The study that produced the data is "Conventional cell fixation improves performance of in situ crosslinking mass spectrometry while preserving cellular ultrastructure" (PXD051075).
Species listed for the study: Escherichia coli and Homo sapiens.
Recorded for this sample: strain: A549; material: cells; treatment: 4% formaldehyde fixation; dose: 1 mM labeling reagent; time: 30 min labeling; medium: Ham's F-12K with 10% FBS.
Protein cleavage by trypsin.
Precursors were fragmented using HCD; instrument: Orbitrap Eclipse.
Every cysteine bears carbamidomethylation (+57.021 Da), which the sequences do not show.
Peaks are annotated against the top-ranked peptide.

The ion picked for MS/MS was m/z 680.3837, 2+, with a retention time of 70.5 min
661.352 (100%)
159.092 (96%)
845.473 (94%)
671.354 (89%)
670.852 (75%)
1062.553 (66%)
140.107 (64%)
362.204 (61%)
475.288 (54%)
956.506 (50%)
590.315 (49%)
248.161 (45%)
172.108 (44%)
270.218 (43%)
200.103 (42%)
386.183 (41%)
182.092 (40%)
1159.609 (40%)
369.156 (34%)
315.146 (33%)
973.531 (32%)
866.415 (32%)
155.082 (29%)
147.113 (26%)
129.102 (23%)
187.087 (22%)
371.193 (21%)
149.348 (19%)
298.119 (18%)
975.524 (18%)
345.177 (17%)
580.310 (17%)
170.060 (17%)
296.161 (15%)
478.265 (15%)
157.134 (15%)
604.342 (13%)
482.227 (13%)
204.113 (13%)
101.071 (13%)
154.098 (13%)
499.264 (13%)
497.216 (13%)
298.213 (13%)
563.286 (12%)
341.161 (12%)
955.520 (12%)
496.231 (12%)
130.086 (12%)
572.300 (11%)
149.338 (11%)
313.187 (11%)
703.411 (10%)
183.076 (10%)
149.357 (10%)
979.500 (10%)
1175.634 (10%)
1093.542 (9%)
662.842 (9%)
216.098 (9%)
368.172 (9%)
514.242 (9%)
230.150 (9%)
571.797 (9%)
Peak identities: y5 (604.34), y6 (703.41), y9 (975.52), y10 (1062.55), y11 (1175.63), b2 (298.21), a1 (157.13), a2 (270.22), imm(Q) (101.07)
ID: K[+56.0262]LSSNAVSQITR [40%]
Neutral mass: 1358.753 Da